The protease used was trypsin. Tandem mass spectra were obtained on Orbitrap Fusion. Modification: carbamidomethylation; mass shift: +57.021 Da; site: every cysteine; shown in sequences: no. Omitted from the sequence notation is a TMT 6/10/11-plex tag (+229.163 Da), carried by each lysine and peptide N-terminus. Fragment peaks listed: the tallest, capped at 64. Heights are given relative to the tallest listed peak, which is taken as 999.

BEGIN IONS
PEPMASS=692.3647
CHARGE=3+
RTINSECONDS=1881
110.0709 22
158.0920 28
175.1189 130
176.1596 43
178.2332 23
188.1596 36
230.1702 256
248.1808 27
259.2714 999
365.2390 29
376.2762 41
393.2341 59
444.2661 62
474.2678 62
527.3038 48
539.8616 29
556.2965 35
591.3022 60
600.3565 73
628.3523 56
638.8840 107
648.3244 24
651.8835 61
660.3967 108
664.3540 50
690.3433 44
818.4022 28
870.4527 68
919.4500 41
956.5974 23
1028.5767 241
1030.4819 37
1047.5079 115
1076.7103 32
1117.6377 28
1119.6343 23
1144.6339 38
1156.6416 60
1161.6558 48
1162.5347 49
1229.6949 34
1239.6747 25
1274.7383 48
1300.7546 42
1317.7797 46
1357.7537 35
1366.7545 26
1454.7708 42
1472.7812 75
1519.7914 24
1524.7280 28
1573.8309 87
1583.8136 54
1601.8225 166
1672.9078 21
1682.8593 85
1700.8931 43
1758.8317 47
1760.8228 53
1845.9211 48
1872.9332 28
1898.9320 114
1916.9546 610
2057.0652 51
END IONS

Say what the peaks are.
175.1189 (y1), 474.2678 (y4), 690.3433 (y6), 818.4022 (y7), 919.4500 (y8), 1047.5079 (y9), 1162.5347 (y10), 1519.7914 (y11), 1682.8593 (y12), 393.2341 (b1), 556.2965 (b2), 1028.5767 (b4), 1156.6416 (b5), 1472.7812 (b8), 1601.8225 (b9), 1700.8931 (b10), 158.0920 (y1-NH3), 1030.4819 (y9-NH3), 1239.6747 (b6-H2O), 1454.7708 (b8-H2O), 1583.8136 (b9-H2O), 365.2390 (a1), 1573.8309 (a9), 1672.9078 (a10), 230.1702 (cleaved tag)

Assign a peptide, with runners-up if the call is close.
YYKDQTQSEVAER
ID confidence: confident

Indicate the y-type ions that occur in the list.
y1, y4, y6, y7, y8, y9, y10, y11 and y12.